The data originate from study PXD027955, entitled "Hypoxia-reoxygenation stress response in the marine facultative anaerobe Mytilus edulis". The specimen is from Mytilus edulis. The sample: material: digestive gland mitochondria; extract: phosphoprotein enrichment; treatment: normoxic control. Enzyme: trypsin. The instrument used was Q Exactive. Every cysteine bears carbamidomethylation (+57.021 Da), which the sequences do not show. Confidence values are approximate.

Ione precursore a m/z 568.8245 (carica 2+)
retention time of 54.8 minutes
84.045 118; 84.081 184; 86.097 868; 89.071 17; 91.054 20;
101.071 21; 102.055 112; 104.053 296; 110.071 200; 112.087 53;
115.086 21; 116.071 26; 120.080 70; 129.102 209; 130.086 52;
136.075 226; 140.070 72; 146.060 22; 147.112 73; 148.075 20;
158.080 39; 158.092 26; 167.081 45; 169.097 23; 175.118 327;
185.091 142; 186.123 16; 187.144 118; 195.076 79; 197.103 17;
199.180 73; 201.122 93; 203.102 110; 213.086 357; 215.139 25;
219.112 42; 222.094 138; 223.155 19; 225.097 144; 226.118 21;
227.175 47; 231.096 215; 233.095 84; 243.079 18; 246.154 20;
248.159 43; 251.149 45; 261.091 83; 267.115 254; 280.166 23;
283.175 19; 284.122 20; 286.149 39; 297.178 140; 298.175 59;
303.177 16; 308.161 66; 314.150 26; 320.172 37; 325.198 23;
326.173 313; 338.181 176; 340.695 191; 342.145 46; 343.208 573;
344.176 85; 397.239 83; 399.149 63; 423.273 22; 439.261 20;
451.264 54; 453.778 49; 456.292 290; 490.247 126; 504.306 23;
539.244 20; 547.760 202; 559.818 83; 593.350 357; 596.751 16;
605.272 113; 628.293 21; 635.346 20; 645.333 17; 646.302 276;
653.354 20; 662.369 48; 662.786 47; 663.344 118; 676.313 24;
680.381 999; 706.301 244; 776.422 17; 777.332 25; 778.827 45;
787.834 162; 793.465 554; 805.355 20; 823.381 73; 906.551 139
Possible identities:
1. ETIISHIPAR 99%
Mods: none; Elemental formula: C50H85N15O15; Calculated monoisotopic mass: 1135.6350 Da; Error: -0.4 ppm; From protein: phosphoenolpyruvate carboxykinase (GTP) (MEDL_62346, A0A8S3VAP4); Taxon: Mytilus edulis; Measured neutral mass: 1135.634 Da; Order taken from the database: none
Assigned peaks: 680.381 = y6; 86.097 = immonium L/I; 343.208 = y3; 793.465 = y7; 213.086 = b2-H2O; 593.350 = y5; 175.118 = y1; 326.173 = b3-H2O; 456.292 = y4; 231.096 = b2; 110.071 = immonium H; 340.695 = y6++; 338.181 = int. ISH; 225.097 = int. SH; 297.178 = y5++; 906.551 = y8; 187.144 = int. TI-CO; 84.045 = immonium E-H2O; 663.344 = b6-H2O; 102.055 = a1; 203.102 = a2; 201.122 = int. IS; 397.239 = y7++; 559.818 = precursor-H2O++; 199.180 = int. II-CO; 451.264 = int. IISH; 112.087 = immonium R-NH3; 453.778 = y8++; 662.369 = y6-H2O; 227.175 = int. II; 251.149 = int. HI; 320.172 = int. ISH-H2O; 158.092 = y1-NH3; 215.139 = int. TI; 325.198 = y3-H2O; 169.097 = int. PA; 504.306 = y9++; 246.154 = y2; 223.155 = int. HI-CO; 776.422 = b7-H2O; 197.103 = int. SH-CO